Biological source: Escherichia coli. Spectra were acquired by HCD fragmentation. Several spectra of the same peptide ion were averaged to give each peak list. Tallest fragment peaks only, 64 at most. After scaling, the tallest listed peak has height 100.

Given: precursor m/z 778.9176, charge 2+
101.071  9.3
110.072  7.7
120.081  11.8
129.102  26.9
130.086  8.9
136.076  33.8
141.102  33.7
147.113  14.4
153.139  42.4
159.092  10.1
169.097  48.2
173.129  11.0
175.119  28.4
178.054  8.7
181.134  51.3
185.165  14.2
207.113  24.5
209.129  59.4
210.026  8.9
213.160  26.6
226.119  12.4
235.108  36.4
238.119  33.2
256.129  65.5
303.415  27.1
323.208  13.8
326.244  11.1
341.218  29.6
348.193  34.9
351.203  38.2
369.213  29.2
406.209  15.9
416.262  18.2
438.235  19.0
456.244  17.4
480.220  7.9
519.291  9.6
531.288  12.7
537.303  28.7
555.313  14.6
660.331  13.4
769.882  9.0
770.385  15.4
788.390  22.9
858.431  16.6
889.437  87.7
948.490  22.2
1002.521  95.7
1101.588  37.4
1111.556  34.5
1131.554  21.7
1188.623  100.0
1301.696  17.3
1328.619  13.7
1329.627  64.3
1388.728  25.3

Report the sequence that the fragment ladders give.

The precursor's neutral mass is 1555.821 Da, given m/z 778.9176 and charge 2+.

From a start of water plus a proton (19.018), the y ions read from the C-terminal end:
y1 175.119: +156.101 = R
y3 416.262: +241.143 = a gap that may be L/I + Q (this step gives no order)
y4 531.288: +115.026 = D
y5 660.331: +129.043 = E
y6 788.390: +128.059 = Q
y7 889.437: +101.047 = T
y8 1002.521: +113.084 = L/I
y9 1101.588: +99.067 = V
y10 1188.623: +87.035 = S
y11 1301.696: +113.073 = L/I
y12 1388.728: +87.032 = S
What is left from the last y ion to MH+: 168.10 = a gap that may be A + P (this step gives no order)

b-ion ladder, read starting at the N-terminus, from a single proton (1.007):
b2 169.097: +168.090 = a gap that may be A + P (this step gives no order)
b3 256.129: +87.032 = S
b4 369.213: +113.084 = L/I
b5 456.244: +87.031 = S
b6 555.313: +99.069 = V

These steps get as far as [168.090 Da]SLSVLTQED[241.143 Da]R, leaving the gaps open. Each L may be isoleucine.

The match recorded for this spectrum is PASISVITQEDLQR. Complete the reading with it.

- PA: calculated 168.090, observed 168.090
- LQ: calculated 241.143, observed 241.143
Peptide mass: 1555.821 Da (calculated).

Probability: 0.99
Fragment annotation: 1188.623: y10, 1002.521: y8, 889.437: y7, 256.129: b3, 169.097: b2, 351.203: b4-H2O, 1101.588: y9, 141.102: a2, 238.119: b3-H2O, 341.218: a4, 369.213: b4, 537.303: b6-H2O, 175.119: y1, 213.160: internal VI, 1388.728: y12, 788.390: y6, 438.235: b5-H2O, 416.262: y3, 456.244: b5, 1301.696: y11, 555.313: b6, 185.165: internal VI-CO, 660.331: y5, 531.288: y4, 101.071: imm(Q)